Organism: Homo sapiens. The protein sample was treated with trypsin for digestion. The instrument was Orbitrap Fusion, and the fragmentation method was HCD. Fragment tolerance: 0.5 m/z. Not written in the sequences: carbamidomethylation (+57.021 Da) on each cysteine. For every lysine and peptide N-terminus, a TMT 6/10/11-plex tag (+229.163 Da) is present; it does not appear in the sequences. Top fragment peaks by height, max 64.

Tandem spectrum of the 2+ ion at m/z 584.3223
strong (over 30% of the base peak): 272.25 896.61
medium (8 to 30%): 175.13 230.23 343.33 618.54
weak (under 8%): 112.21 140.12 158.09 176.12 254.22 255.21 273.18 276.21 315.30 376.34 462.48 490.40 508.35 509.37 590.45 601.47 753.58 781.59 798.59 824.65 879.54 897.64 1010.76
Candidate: LFQYDPR [0.99]
PTMs: only the fixed ones | Molecular formula: C52[13C]4H83N12[15N]O14 | Precursor error: +1.2 ppm | Explained intensity: 89% | Backbone bonds with an ion: 6 of 6 | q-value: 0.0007 | Source protein: Cyclic GMP-AMP phosphodiesterase SMPDL3A (SMPDL3A, Q92484) | Position in protein: 337-343
Fragment assignments: y1 = 175.13 | y2-H2O = 254.22 | y2-NH3 = 255.21 | y2 = 272.25 | a1 = 315.30 | b1 = 343.33 | a2 = 462.48 | b2 = 490.40 | a3 = 590.45 | b3-NH3 = 601.47 | b3 = 618.54 | a4 = 753.58 | b4 = 781.59 | b5 = 896.61 | b5 13C = 897.64